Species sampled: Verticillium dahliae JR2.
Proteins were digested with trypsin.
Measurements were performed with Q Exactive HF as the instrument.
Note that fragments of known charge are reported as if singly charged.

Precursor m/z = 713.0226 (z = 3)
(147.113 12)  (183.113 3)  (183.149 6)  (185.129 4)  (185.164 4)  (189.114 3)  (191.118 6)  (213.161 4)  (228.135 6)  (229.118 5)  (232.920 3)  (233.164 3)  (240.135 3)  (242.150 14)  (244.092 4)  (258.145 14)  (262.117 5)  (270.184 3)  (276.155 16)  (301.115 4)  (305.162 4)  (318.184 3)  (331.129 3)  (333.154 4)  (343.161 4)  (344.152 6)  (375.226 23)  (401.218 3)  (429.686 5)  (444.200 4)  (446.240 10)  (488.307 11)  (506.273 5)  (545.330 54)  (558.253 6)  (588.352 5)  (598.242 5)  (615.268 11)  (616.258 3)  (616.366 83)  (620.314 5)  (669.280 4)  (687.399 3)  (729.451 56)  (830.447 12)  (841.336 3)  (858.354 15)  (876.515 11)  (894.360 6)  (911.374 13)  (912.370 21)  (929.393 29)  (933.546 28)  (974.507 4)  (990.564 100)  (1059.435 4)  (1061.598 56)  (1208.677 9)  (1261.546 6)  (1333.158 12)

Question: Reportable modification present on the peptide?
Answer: No, there is none to report.

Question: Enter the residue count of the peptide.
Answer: Its length is 22 residues.

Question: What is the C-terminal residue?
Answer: Lysine, K.

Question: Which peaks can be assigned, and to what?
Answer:
147.113: y(1)
185.129: int LA
185.164: int LV-CO
213.161: int LV
228.135: b(2)
229.118: int VE
242.150: int LAG
244.092: int AGD
258.145: y(2)-H2O
262.117: int GGF
270.184: int GLV
276.155: y(2)
301.115: int GAGD
318.184: int GFL
333.154: int FAGG
343.161: b(3)
375.226: y(3)
488.307: y(4)
545.330: y(5)
558.253: b(5)
598.242: b(6)-NH3
615.268: b(6)
616.366: y(6)
669.280: b(7)-NH3
729.451: y(7)
841.336: b(9)-NH3
858.354: b(9)
876.515: y(8)
911.374: b(10)-H2O
912.370: b(10)-NH3
929.393: b(10)
933.546: y(9)
990.564: y(10)
1059.435: b(11)-NH3
1061.598: y(11)
1208.677: y(12)
1261.546: b(14)

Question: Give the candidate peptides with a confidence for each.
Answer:
* INDTNGAGDAFAGGFLAGLVEK | almost certain, 99%